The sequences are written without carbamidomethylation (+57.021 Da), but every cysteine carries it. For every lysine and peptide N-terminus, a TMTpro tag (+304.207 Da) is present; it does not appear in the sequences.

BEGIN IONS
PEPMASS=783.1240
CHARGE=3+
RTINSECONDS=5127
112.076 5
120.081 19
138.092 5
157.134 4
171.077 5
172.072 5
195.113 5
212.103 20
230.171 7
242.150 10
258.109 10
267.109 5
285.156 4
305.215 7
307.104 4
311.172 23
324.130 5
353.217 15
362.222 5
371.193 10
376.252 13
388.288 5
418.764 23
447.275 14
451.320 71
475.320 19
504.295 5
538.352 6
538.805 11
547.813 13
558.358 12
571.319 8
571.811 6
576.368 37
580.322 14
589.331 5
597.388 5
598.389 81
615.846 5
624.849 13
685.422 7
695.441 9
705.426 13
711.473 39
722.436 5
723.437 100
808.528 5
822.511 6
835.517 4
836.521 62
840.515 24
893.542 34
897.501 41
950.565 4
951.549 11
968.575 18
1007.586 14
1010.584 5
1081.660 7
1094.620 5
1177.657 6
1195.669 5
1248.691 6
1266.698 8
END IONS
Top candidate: AVTFIGNSTAIQELFK
How sure: 99%
Could also be: -
Modified residues: only the fixed ones | Chemical formula: C96[13C]14H177N21[15N]4O30 | Calculated mass: 2346.3444 Da | Mass error: +2.4 ppm | Matched intensity: 69% | Source protein: Tubulin beta chain (TUBB, P07437) | Protein positions: 364-379 | Taxon: Homo sapiens | Cleavage: one end was not made by the enzyme
Fragment annotation:
723.44: b4
598.39: y2
451.32: y1
836.52: b5
711.47: y3
576.37: b3
893.54: b6
840.52: y4
475.32: b2
120.08: imm. F
968.58: y5
1007.59: b7
376.25: b1
705.43: b4-18
558.36: b3-18
951.55: y5-17
258.11: internal QE
242.15: internal IQ
371.19: internal IQE
695.44: a4
1266.70: b10
305.22: cleaved tag
1081.66: y6
1177.66: b9-18
1248.69: b10-18
822.51: y4-18
172.07: internal GN
1195.67: b9
808.53: a5
1094.62: b8
950.57: y5-18
285.16: internal IGN

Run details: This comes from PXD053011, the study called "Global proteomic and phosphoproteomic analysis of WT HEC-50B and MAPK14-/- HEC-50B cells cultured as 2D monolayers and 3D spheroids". The specimen is from Homo sapiens. Sample conditions: strain: HEC-50B; material: cells; time: 12 days culture; extract: phosphopeptides (Fe-NTA enrichment); mixed conditions: wild type and MAPK14 knockout, 2D monolayer and 3D spheroid; fraction: 3. Protease: trypsin. The spectra come from Orbitrap Exploris 480, and fragmentation was by HCD.